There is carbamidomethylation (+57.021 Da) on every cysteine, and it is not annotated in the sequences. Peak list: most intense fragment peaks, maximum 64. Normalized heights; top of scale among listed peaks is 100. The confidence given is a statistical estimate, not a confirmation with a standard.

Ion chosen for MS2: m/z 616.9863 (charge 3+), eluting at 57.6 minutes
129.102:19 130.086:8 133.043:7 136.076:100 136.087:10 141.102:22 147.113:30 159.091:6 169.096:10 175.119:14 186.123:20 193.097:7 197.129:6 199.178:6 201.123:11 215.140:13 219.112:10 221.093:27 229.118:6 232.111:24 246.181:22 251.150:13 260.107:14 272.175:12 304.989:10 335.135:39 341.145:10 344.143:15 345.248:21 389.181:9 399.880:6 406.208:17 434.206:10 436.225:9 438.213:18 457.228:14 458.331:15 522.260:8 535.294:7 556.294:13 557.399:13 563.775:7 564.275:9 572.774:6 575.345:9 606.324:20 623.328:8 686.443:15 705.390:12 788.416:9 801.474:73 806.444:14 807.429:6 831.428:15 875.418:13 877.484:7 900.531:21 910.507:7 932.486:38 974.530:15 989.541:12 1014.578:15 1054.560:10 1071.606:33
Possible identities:
1. CVIHIHDPATVAVASMK 99%
Molecular formula: C80H133N23O23S2
Explained intensity: 25%
Bonds covered: 10 of 16
Residues the ladder does not order: C1-V2, I3-I5, H6-D7, A14-M16
What each peak is: 147.113 y1, 232.111 a2, 606.324 y6, 129.102 y1-H2O, 438.213 b7^2+, 974.530 y10, 806.444 y8, 260.107 b2, 875.418 b7, 705.390 y7, 436.225 y4, 564.275 b10-H2O^2+ 13C, 522.260 b9^2+, 623.328 b5, 130.086 y1-NH3, 563.775 b10-H2O^2+, 133.043 a1, 535.294 y5, 877.484 y9, 572.774 b10^2+

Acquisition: enzyme=trypsin. Instrument = Q Exactive HF-X; fragmentation = HCD.